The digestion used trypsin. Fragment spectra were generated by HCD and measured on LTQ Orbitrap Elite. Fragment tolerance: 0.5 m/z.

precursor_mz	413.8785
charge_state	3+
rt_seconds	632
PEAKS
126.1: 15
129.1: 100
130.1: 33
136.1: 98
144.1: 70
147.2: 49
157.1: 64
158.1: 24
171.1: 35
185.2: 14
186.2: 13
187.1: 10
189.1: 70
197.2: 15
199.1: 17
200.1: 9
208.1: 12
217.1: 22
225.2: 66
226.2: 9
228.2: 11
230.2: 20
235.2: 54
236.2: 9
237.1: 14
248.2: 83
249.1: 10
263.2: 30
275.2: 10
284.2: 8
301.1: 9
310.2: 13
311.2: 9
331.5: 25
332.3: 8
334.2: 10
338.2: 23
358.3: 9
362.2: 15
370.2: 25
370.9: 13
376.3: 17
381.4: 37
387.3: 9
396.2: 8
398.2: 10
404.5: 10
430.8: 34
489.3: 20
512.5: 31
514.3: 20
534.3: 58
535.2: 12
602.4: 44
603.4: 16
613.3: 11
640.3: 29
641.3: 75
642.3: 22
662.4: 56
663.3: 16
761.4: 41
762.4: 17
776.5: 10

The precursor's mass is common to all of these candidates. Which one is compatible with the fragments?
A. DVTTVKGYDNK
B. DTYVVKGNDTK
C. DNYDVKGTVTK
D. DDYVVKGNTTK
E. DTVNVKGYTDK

DTYVVKGNDTK, option B. Matches among the b and y ions: 3 for A, 10 for B, 3 for C, 2 for D and 5 for E.

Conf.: very high, 99%
Peak labels:
129.1,y1-H2O
136.1,immonium Y
248.2,y2
189.1,a2
534.3,y5
662.4,y6
147.2,y1
761.4,y7
381.4,y7 2+
430.8,y8 2+
512.5,y9 2+
217.1,b2
230.2,y2-H2O
199.1,b2-H2O
762.4,y7 iso1
663.3,y6 iso1
362.2,b3-H2O
535.2,y5 iso1